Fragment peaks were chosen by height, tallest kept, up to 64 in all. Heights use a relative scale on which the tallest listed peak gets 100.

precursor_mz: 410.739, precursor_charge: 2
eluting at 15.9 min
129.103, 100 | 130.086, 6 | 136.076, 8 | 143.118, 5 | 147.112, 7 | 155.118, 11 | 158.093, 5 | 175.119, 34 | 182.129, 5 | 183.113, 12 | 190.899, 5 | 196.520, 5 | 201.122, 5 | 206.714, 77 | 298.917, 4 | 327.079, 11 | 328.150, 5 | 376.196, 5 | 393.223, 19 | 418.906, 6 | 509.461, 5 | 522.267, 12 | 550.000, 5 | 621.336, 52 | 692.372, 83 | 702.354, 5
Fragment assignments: y1 at 175.119 | y3 at 393.223 | y4 at 522.267 | y5 at 621.336 | y6 at 692.372 | y1-NH3 at 158.093 | y3-NH3 at 376.196 | b2-H2O at 182.129 | b2-NH3 at 183.113
Peptide call: KAVEFAR 0.99
Mods: none; Chemical formula: C37H61N11O10; Monoisotopic mass: 819.4603 Da; Intensity explained: 46%; Bond coverage: 5 of 6; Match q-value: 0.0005; From protein: Archaeal histone A (PF1831, P61882); Location: 43-49; Organism: Pyrococcus furiosus; Precursor neutral mass: 819.463 Da

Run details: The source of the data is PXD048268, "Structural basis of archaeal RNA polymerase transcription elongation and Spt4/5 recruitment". Origin (species): Pyrococcus furiosus. Sample conditions: material: His-tag affinity eluate from cell lysate; genotype: His-tagged rpoD (RNA polymerase subunit D); treatment: pulldown bait: His-tagged RNA polymerase; time: 12 hours growth; medium: half-strength SME with yeast extract, peptone, pyruvate; setting: 95 °C, anaerobic. Cleaved with trypsin. The mass spectrometer was Q Exactive HF.